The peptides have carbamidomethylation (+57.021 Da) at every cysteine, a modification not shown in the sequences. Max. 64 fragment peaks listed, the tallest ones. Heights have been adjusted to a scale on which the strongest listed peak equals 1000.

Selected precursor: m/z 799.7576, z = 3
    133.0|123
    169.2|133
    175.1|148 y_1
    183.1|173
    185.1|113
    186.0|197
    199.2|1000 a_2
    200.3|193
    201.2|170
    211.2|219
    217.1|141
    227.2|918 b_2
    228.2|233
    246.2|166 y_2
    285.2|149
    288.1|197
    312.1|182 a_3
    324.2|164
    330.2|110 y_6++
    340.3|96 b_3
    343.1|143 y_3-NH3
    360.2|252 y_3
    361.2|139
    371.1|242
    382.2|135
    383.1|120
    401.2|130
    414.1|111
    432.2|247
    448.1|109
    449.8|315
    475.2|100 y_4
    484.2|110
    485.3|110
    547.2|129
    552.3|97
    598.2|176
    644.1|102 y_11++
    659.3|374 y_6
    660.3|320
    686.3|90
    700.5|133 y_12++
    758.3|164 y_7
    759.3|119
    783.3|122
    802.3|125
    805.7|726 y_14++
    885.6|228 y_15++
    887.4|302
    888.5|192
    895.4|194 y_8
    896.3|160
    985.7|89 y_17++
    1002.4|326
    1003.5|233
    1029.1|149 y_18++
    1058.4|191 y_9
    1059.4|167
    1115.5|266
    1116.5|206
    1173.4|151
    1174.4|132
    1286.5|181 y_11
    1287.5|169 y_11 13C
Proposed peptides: {"LLLSEACPLILDYHVALDNAR as its M+1 isotope": "90%"}
PTMs: only the fixed ones; Elemental formula: C107H174N28O32S; Intensity explained: 44%; Cleavages seen: 15 of 20; Measured neutral mass: 2396.251 Da (M+1 peak); Stretches of unproven order: E5-A6, P8-L9, L11-D12, A16-L17

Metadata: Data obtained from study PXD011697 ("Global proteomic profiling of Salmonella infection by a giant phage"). The sample is from Salmonella phage SPN3US. The sample: material: cells; medium: M9CA medium with glucose. The protease here was trypsin. Mass spectrometer used: Orbitrap Fusion Lumos. MS2 resolution: low (0.5 m/z tolerance).